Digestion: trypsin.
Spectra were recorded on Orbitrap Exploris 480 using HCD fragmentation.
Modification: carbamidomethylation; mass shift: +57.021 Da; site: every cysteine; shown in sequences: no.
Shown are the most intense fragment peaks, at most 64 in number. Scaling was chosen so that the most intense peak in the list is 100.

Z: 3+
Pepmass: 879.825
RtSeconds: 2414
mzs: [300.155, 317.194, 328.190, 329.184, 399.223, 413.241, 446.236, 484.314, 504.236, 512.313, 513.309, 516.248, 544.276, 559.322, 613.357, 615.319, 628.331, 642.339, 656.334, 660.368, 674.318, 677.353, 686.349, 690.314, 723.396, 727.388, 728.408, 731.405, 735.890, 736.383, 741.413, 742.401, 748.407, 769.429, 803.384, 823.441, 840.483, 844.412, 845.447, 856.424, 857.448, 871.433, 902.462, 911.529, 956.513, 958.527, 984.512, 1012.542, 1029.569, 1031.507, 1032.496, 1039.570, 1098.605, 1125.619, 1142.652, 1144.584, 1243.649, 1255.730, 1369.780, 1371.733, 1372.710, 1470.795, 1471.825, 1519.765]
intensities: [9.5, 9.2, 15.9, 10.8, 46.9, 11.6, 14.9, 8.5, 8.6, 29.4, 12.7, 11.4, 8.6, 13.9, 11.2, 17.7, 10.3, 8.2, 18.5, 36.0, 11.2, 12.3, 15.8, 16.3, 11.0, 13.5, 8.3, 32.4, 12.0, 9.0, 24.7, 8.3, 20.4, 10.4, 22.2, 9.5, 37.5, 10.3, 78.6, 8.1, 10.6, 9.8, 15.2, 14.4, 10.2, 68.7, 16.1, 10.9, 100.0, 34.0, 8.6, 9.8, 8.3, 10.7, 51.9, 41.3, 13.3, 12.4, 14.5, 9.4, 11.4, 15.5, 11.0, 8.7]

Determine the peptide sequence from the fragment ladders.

The precursor's neutral mass is 2636.453 Da, given m/z 879.825 and charge 3+.

Here is the y series, read from the C-terminus and starting from water plus a proton (19.018):
y? 317.194: +298.176 = a gap of unknown composition
y? 446.236: +129.042 = E
y? 559.322: +113.086 = L/I
y? 660.368: +101.046 = T
y? 731.405: +71.037 = A
y? 845.447: +114.042 = N
y? 958.527: +113.080 = L/I
y? 1029.569: +71.042 = A
y? 1142.652: +113.083 = L/I
y? 1255.730: +113.078 = L/I
y? 1369.780: +114.050 = N
MH+ - last y ion: 1267.68 = a gap of unknown composition

Beginning at a proton (1.007), read the b ions from the N-terminus:
b? 328.190: +327.183 = a gap of unknown composition
b? 399.223: +71.033 = A
b? 512.313: +113.090 = L/I
b? 613.357: +101.044 = T
b? 741.413: +128.056 = Q
b? 840.483: +99.070 = V
b? 911.529: +71.046 = A
b? 1039.570: +128.041 = Q

Given the precursor mass, the b ion at 1039.570 and the y ion at 1369.780 break bonds that are 229.12 apart: possibly Q + T

So far the sequence reads <327.183>ALTQVAQ<229.12>NLLALNATLE<298.176>, with masses in place of the unread parts. Read L as L or I.

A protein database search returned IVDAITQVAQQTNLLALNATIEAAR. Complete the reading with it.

327.183 Da is IVD, whose residues add up to 327.179.
229.12 Da is QT, whose residues add up to 229.106.
298.176 Da is AAR, whose residues add up to 298.175.
Whole peptide: calculated 2636.450 Da, measured 2636.453.

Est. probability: 99%
Ions assigned: y(10) at 1029.569, y(8) at 845.447, y(9) at 958.527, y(11) at 1142.652, b(4) at 399.223, b(8) at 840.483, y(6) at 660.368, y(7) at 731.405, b(5) at 512.313, b(7) at 741.413, b(3) at 328.190, y(4) at 446.236, y(13) at 1369.780, b(9) at 911.529, y(5) at 559.322, y(12) at 1255.730, b(6) at 613.357, b(7)-H2O at 723.396, y(10)-NH3 at 1012.542, internal TQV at 329.184, y(11)-NH3 at 1125.619, b(10) at 1039.570, internal DAI at 300.155, y(3) at 317.194, a(5) at 484.314